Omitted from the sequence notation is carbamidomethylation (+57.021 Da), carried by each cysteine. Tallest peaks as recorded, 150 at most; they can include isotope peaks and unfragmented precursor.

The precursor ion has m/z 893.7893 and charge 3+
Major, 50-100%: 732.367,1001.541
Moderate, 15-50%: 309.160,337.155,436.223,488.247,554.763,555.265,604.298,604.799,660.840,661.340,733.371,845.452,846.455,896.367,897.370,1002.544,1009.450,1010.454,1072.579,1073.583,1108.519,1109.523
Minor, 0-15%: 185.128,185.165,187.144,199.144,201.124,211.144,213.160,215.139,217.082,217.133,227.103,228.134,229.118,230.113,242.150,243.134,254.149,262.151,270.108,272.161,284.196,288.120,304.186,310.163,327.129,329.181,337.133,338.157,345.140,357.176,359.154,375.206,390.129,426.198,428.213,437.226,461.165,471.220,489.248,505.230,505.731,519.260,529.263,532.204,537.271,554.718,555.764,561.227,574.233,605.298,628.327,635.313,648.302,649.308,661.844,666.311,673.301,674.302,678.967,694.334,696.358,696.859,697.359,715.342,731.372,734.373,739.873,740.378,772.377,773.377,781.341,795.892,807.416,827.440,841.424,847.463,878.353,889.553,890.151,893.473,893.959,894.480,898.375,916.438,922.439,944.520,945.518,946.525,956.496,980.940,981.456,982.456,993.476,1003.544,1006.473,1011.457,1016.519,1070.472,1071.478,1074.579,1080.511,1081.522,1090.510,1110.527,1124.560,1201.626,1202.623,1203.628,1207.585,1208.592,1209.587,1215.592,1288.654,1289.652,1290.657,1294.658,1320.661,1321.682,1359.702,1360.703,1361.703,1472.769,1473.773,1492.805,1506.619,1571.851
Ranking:
- (+26)-FYVTEDDIVVLASEAGVLPFPESR	more likely than not
Measured neutral mass: 2678.346 Da
Interpreted peaks: 185.13 internal LA | 185.17 internal IV-CO | 199.14 internal VV | 201.12 internal VT | 211.14 internal LP | 213.16 internal IV | 217.08 internal SE | 227.10 internal PE | 228.13 internal AGV | 229.12 internal DI | 254.15 internal LAS-H2O | 262.15 y2 | 270.11 internal ASE-H2O | 272.16 internal LAS | 284.20 internal VLA | 288.12 internal ASE | 309.16 a2 | 310.16 a2 iso1 | 337.16 b2 | 338.16 b2 iso1 | 345.14 internal SEAG | 357.18 internal EAGV | 359.15 internal ASEA | 436.22 b3 | 437.23 b3 iso1 | 471.22 y4-NH3 | 488.25 y4 | 489.25 y4 iso1 | 519.26 b4-H2O | 537.27 b4 | 635.31 y5 | 648.30 b5-H2O | 666.31 b5 | 715.34 y6-NH3 | 732.37 y6 | 733.37 y6 iso1 | 734.37 y6 iso2 | 781.34 b6 | 827.44 y7-H2O | 845.45 y7 | 846.46 y7 iso1 | 847.46 y7 iso2 | 878.35 b7-H2O | 896.37 b7 | 897.37 b7 iso1 | 898.38 b7 iso2 | 944.52 y8 | 945.52 y8 iso1 | 946.53 y8 iso2 | 981.46 a8 | 982.46 a8 iso1 | 1001.54 y9 | 1002.54 y9 iso1 | 1003.54 y9 iso2 | 1009.45 b8 | 1010.45 b8 iso1 | 1011.46 b8 iso2 | 1072.58 y10 | 1073.58 y10 iso1 | 1074.58 y10 iso2 | 1090.51 b9-H2O | 1108.52 b9 | 1109.52 b9 iso1 | 1110.53 b9 iso2 | 1201.63 y11 | 1202.62 y11 iso1 | 1203.63 y11 iso2 | 1207.59 b10 | 1208.59 b10 iso1 | 1209.59 b10 iso2 | 1288.65 y12 | 1289.65 y12 iso1 | 1290.66 y12 iso2 | 1320.66 b11 | 1359.70 y13 | 1360.70 y13 iso1 | 1361.70 y13 iso2 | 1472.77 y14 | 1473.77 y14 iso1 | 1571.85 y15

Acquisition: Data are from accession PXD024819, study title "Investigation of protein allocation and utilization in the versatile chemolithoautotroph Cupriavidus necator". Sample origin: Cupriavidus necator H16. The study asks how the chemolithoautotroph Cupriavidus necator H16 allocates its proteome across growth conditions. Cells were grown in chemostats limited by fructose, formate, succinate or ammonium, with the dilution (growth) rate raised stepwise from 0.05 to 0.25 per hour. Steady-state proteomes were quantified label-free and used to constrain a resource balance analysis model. Sample details: strain: H16 (DSM 428); genome: GCA_000009285.2; material: whole cells; setting: chemostat steady state; medium: minimal medium, ammonium limitation (fructose carbon source); dilution rate: 0.20 per hour. Protease for the digest: trypsin. Fragmentation by HCD; spectra measured on Q Exactive HF.